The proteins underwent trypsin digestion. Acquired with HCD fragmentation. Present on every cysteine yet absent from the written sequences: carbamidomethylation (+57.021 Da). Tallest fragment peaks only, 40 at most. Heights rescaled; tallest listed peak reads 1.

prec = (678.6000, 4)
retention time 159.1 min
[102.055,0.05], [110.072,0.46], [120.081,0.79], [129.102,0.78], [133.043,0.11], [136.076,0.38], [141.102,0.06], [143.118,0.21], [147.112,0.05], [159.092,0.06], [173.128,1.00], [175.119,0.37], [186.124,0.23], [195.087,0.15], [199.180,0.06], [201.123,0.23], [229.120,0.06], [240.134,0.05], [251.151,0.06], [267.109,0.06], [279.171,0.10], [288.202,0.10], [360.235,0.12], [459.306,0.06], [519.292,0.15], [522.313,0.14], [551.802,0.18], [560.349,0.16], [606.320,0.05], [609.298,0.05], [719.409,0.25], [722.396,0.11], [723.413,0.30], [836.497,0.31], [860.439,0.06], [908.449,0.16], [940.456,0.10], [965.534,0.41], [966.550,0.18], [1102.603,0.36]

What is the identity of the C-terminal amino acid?
R (arginine).

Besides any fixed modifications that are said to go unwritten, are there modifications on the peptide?
Yes. Modification list: oxidation on M10.

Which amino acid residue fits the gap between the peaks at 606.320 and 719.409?
Gap: 113.089 | Match: leucine or isoleucine (L/I) | Residue mass: 113.084

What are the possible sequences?
1) SLGKYGIICM[Oxidation]EDLIHEIYTVGKR (firm, 99%)

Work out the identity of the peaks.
[(102.055, "immonium E"), (110.072, "immonium H"), (133.043, "immonium C(cam)"), (136.076, "immonium Y"), (173.128, "a(2)+"), (175.119, "y(1)+"), (186.124, "int GK"), (201.123, "b(2)+"), (229.120, "int DL"), (240.134, "b(3)-H2O+"), (251.151, "int IH"), (267.109, "int HE"), (360.235, "y(3)+"), (459.306, "y(4)+"), (551.802, "y(9)++"), (560.349, "y(5)+"), (606.320, "b(6)+"), (719.409, "b(7)+"), (722.396, "y(12)++"), (723.413, "y(6)+"), (836.497, "y(7)+"), (860.439, "y(14)++"), (940.456, "y(15)++"), (965.534, "y(8)+"), (1102.603, "y(9)+")]